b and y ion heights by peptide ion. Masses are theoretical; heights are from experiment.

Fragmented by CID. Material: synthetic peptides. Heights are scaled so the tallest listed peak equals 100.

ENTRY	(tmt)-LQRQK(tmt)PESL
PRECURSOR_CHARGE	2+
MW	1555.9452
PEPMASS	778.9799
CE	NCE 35
   mass/charge      Abundance     Annotation
--------------------------------------------
       343.254              7             b1
       445.229              4             y4
       471.313              6             b2
       543.827              2           y7++
       556.869             43           b5++
       605.395              7           b6++
       607.856              4           y8++
       627.414             11             b3
       669.917            100           b7++
       713.433             48           b8++
       755.473             15             b4
       802.487             11             y5
       930.546              9             y6
      1086.647              5             y7
      1112.730             15             b5
      1214.705              8             y8
END

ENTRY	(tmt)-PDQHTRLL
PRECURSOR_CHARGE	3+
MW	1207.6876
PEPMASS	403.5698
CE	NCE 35
   mass/charge      Abundance     Annotation
--------------------------------------------
       245.186              1             y2
       320.200             10           y5++
       354.187              9           b4++
       384.230             33           y6++
       441.743              6           y7++
       442.250            100             b2
       482.762              2           b6++
       502.335             19             y4
       539.304              3           b7++
       570.308             11             b3
       639.394              4             y5
END

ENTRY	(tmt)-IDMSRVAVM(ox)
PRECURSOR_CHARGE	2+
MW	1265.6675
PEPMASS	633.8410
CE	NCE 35
   mass/charge      Abundance     Annotation
--------------------------------------------
       416.731             12           b5++
       458.281             62             b2
       501.784             25           b7++
       551.318            100           b8++
       809.401             38             y7
       924.428             25             y8
END

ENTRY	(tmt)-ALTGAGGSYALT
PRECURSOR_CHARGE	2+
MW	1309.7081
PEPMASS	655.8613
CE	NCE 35
   mass/charge      Abundance     Annotation
--------------------------------------------
       233.150             11             y2
       414.291             11             b2
       515.339             11             b3
       611.304             22             y6
       643.398             33             b5
       700.419             11             b6
       844.473             22             b8
      1007.536             33             b9
      1078.573            100            b10
END

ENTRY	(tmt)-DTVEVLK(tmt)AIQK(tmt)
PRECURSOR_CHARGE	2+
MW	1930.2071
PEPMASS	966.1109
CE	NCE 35
   mass/charge      Abundance     Annotation
--------------------------------------------
       345.197              7             b1
       376.276             14             y1
       446.245              8             b2
       504.334             15             y2
       523.360              3           y5++
       545.313              8             b3
       579.902              4           y6++
       617.418             18             y3
       622.387              5           b7++
       629.437              8           y7++
       657.905              6           b8++
       674.356             26             b4
       688.456             31             y4
       693.958              6           y8++
       714.447              9           b9++
       743.492              6           y9++
       773.424             19             b5
       778.477             15          b10++
       794.016            100          y10++
       886.508             24             b6
      1045.713             22             y5
      1158.797             25             y6
      1243.766             21             b7
      1257.866             17             y7
      1314.803             19             b8
      1386.908             13             y8
      1427.887             24             b9
      1485.977              2             y9
      1555.946             11            b10
      1587.025              5            y10
END

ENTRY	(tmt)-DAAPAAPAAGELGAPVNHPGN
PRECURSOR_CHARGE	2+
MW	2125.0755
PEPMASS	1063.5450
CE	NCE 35
   mass/charge      Abundance     Annotation
--------------------------------------------
       345.197             14             b1
       416.234             18             b2
       424.194              2             y4
       487.271             57             b3
       488.254              7          y10++
       538.237              3             y5
       584.324              5             b4
       637.305              1             y6
       655.361             30             b5
       700.849              1          y15++
       726.398             74             b6
       734.358             31             y7
       736.368              1          y16++
       805.395              6             y8
       820.413              2          y18++
       823.451              1             b7
       862.417             14             y9
       894.488             11             b8
       920.481            100          b18++
       965.525             16             b9
       969.008              5          b19++
       975.501             11            y10
       997.518             19          b20++
      1022.547              5            b10
      1104.543              2            y11
      1151.589             19            b11
      1161.565              8            y12
      1232.602              8            y13
      1264.673             24            b12
      1303.639              2            y14
      1321.695             15            b13
      1392.732             72            b14
      1400.692             43            y15
      1471.729              8            y16
      1542.766              1            y17
      1588.853             13            b16
      1639.819             34            y18
      1702.896             14            b17
      1710.856              3            y19
      1781.893              5            y20
      1839.955              6            b18
END

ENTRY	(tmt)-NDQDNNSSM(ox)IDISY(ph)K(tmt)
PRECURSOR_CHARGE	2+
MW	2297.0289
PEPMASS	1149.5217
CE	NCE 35
   mass/charge      Abundance     Annotation
--------------------------------------------
       344.213              6             b1
       376.276             12             y1
       459.240             44             b2
       587.299              9             b3
       619.305             11             y2
       641.304              1           y8++
       684.820              5           y9++
       702.326             76             b4
       706.337             37             y3
       741.841              3          y10++
       798.863              5          y11++
       816.369             17             b5
       819.422            100             y4
       856.376              2          y12++
       920.405              4          y13++
       930.411             25             b6
       934.448             29             y5
      1017.443             19             b7
      1047.532             18             y6
      1104.475             16             b8
      1194.568              4             y7
      1251.511             11             b9
      1281.600              7             y8
      1364.595             16            b10
      1368.632              9             y9
      1479.622             36            b11
      1482.675              9            y10
      1592.706             12            b12
      1596.718             33            y11
      1679.738              3            b13
      1711.745              4            y12
      1922.768              2            b14
      1954.830              3            y14
END